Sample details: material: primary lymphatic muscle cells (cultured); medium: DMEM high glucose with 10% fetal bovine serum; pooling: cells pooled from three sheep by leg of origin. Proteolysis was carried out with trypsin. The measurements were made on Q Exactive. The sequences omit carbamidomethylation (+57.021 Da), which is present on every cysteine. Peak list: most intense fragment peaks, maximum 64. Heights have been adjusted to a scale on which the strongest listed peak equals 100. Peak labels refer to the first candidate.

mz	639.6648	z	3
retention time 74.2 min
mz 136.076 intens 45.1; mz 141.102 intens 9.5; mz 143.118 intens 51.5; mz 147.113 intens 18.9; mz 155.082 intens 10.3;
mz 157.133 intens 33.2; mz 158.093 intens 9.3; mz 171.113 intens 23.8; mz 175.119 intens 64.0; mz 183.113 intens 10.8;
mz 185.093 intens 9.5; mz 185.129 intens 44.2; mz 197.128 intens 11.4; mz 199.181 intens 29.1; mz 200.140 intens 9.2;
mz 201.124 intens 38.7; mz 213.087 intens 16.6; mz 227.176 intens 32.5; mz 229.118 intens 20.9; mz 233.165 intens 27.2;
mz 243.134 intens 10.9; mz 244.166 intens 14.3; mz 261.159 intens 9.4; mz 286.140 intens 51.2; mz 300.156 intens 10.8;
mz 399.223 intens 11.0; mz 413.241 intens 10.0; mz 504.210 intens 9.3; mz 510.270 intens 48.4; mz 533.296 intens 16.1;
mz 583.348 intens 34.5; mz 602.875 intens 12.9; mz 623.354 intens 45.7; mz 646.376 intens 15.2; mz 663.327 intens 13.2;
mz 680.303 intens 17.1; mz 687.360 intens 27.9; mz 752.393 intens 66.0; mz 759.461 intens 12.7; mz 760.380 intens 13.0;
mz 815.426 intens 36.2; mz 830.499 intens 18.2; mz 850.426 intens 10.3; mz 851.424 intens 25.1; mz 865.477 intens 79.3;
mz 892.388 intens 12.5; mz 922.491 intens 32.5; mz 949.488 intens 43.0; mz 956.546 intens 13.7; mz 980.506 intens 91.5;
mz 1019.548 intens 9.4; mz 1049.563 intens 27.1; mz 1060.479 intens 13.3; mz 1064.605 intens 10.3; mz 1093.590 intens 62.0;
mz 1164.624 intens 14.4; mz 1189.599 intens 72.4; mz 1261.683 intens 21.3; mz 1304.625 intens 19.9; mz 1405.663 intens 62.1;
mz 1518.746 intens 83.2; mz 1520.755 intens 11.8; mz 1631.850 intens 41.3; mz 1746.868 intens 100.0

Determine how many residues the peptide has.
17 residues in total.

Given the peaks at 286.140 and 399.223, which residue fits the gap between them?
The distance between the peaks is 113.083, which fits the residue mass of leucine or isoleucine (L/I), 113.084.

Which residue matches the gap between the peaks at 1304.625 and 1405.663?
A difference of 101.038 is observed; it matches threonine (T), residue mass 101.048.

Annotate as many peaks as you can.
175.12 is y1, 815.43 is y7, 1189.60 is y10, 1304.63 is y11, 1405.66 is y12, 1518.75 is y13, 1631.85 is y14, 1746.87 is y15, 171.11 is b2, 286.14 is b3, 399.22 is b4, 158.09 is y1-NH3, 143.12 is a2

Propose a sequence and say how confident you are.
GIDILTDMSRPVELSDR
Confidence: 0.99
Could also be: n/a

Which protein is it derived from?
T-complex protein 1 subunit delta (JEQ12_013827, A0A6P3YKL2), residues 147 to 163 (shared; other genes: 1).

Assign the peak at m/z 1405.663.
What appears at m/z 1405.663 is y12, namely the last 12 residues (TDMSRPVELSDR), charge 1+.

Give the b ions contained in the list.
b2, b3 and b4.